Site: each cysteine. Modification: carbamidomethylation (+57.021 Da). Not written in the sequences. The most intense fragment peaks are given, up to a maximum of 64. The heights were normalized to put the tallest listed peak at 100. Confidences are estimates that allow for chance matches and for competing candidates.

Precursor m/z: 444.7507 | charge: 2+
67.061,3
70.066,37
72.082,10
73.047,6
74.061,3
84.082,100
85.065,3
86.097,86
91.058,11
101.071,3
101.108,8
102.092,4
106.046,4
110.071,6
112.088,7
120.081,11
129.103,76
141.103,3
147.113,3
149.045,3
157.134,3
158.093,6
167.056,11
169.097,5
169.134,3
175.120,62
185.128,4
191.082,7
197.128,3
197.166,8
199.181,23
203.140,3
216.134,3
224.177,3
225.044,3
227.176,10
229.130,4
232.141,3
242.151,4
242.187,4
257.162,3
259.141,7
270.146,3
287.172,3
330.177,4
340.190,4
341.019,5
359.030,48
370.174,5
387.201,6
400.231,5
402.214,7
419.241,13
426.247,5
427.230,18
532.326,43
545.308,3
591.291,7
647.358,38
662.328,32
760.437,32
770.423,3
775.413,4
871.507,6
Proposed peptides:
#1 ILAGFPDR, probability 0.98
Monoisotopic mass: 887.4865 Da
Error: +0.4 ppm
Cleavages seen: 5 of 7
Protein match: NADH-quinone oxidoreductase subunit E (nuoE, A0ABY3Z3H9)
Observed mass: 887.487 Da
Assignments:
67.061,3 (?)
70.066,37 (immonium P)
72.082,10 (?)
73.047,6 (?)
74.061,3 (?)
84.082,100 (?)
85.065,3 (?)
86.097,86 (immonium L/I)
91.058,11 (?)
101.071,3 (?)
101.108,8 (?)
102.092,4 (?)
106.046,4 (?)
110.071,6 (?)
112.088,7 (immonium R-NH3)
120.081,11 (immonium F)
129.103,76 (?)
141.103,3 (?)
147.113,3 (?)
149.045,3 (?)
157.134,3 (?)
158.093,6 (y(1)-NH3)
167.056,11 (?)
169.097,5 (?)
169.134,3 (?)
175.120,62 (y(1))
185.128,4 (?)
191.082,7 (?)
197.128,3 (?)
197.166,8 (?)
199.181,23 (a(2))
203.140,3 (?)
216.134,3 (?)
224.177,3 (?)
225.044,3 (?)
227.176,10 (b(2))
229.130,4 (?)
232.141,3 (?)
242.151,4 (int(LAG))
242.187,4 (?)
257.162,3 (?)
259.141,7 (?)
270.146,3 (?)
287.172,3 (?)
330.177,4 (?)
340.190,4 (?)
341.019,5 (?)
359.030,48 (?)
370.174,5 (y(3)-NH3)
387.201,6 (y(3))
400.231,5 (?)
402.214,7 (?)
419.241,13 (?)
426.247,5 (?)
427.230,18 (?)
532.326,43 (?)
545.308,3 (?)
591.291,7 (y(5))
647.358,38 (?)
662.328,32 (y(6))
760.437,32 (?)
770.423,3 (?)
775.413,4 (y(7))
871.507,6 (?)

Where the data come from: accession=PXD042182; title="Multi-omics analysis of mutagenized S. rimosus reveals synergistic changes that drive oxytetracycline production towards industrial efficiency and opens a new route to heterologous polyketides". The sample material stems from Streptomyces rimosus subsp. rimosus. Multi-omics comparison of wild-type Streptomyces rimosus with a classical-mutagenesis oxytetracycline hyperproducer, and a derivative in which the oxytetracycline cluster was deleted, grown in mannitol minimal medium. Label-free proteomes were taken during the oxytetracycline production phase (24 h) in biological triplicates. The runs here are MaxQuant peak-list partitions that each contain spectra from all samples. Experimental condition: material: cells. The peptides come from proteins digested with trypsin. The peptides were measured on Q Exactive HF. Where isotope peaks gave a fragment's charge, it was converted to its singly charged m/z.